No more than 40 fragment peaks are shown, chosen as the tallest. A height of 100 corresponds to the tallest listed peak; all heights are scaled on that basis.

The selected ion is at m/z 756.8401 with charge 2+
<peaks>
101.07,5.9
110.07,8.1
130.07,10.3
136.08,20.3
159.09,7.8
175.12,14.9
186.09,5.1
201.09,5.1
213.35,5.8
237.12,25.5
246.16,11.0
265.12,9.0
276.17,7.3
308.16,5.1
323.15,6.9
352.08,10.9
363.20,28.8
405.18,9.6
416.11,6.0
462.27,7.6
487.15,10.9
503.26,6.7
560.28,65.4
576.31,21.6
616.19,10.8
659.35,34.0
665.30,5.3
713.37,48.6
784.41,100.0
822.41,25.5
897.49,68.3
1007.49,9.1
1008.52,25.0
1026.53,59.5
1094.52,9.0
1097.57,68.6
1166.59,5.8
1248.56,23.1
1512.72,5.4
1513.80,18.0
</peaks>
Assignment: TYC[Trioxidation]AEIAHNVSTR (confidence 0.90)
Mods: trioxidation on C3; Molecular formula: C61H97N19O24S; Monoisotopic mass: 1511.6675 Da; Precursor error: -1.2 ppm; Bond coverage: 11 of 12; Precursor neutral mass: 1511.666 Da
Interpreted peaks:
<peaks>
101.07,5.9 unassigned
110.07,8.1 immonium H
130.07,10.3 unassigned
136.08,20.3 immonium Y
159.09,7.8 unassigned
175.12,14.9 y1
186.09,5.1 unassigned
201.09,5.1 int(AE)
213.35,5.8 unassigned
237.12,25.5 a2
246.16,11.0 unassigned
265.12,9.0 b2
276.17,7.3 y2
308.16,5.1 unassigned
323.15,6.9 int(AHN)
352.08,10.9 int(C[Trioxidation]AE)
363.20,28.8 y3
405.18,9.6 unassigned
416.11,6.0 b3
462.27,7.6 y4
487.15,10.9 b4
503.26,6.7 unassigned
560.28,65.4 unassigned
576.31,21.6 y5
616.19,10.8 b5
659.35,34.0 unassigned
665.30,5.3 unassigned
713.37,48.6 y6
784.41,100.0 y7
822.41,25.5 unassigned
897.49,68.3 y8
1007.49,9.1 unassigned
1008.52,25.0 y9-H2O
1026.53,59.5 y9
1094.52,9.0 unassigned
1097.57,68.6 y10
1166.59,5.8 unassigned
1248.56,23.1 y11
1512.72,5.4 unassigned
1513.80,18.0 unassigned
</peaks>

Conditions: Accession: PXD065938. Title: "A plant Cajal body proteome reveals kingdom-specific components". Material from Nicotiana benthamiana was analysed. Experimental condition: material: leaf; extract: streptavidin-enriched biotinylated proteins; treatment: biotin labelling; method: Q Exactive HF, top7; pooled peak list. Protein digestion was performed with trypsin. These are deconvoluted peaks, so an ion of higher charge, the precursor included, can appear at its 1+ m/z.